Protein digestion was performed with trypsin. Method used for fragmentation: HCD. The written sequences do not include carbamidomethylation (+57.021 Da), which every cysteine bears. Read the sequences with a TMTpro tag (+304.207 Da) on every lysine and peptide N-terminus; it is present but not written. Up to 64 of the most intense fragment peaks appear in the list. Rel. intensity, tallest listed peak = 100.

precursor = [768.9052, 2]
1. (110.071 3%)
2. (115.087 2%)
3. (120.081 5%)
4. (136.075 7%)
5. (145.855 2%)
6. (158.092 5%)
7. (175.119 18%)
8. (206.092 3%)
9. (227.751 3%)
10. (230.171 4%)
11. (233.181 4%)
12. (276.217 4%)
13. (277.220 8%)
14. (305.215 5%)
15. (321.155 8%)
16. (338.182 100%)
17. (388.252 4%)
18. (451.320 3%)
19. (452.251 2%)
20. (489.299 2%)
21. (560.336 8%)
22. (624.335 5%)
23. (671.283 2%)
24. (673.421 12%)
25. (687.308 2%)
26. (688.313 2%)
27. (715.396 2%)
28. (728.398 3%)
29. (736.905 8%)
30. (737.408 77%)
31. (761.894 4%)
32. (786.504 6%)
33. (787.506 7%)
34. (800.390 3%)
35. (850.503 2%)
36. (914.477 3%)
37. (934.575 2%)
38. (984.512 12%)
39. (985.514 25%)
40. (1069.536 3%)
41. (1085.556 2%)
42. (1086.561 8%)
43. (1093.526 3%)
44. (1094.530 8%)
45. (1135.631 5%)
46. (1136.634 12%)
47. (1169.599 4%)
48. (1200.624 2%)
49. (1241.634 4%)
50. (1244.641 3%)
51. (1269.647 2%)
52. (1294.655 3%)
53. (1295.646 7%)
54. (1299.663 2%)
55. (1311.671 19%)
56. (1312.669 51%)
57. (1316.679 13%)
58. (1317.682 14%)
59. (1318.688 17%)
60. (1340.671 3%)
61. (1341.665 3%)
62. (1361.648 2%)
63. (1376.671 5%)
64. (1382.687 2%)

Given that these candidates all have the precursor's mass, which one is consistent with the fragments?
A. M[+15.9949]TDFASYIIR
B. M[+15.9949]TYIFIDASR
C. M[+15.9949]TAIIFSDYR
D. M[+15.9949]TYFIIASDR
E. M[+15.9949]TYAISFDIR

M[+15.9949]TAIIFSDYR, choice C. b and y ions matched: 4 for A, 4 for B, 10 for C, 4 for D and 4 for E.

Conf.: very strong
Labelled peaks:
- 120.08: imm. F
- 136.08: imm. Y
- 158.09: y1-NH3+
- 175.12: y1+
- 305.22: whole tag
- 321.16: y2-NH3+
- 338.18: y2+
- 452.25: b1+
- 489.30: b2-CH4SO+
- 560.34: b3-CH4SO+
- 624.34: b3+
- 673.42: b4-CH4SO+
- 687.31: y5+
- 736.91: precursor-CH4SO++
- 737.41: b4+
- 786.50: b5-CH4SO+
- 800.39: y6+
- 850.50: b5+
- 984.51: y8+
- 1085.56: y9+
- 1135.63: b8-CH4SO+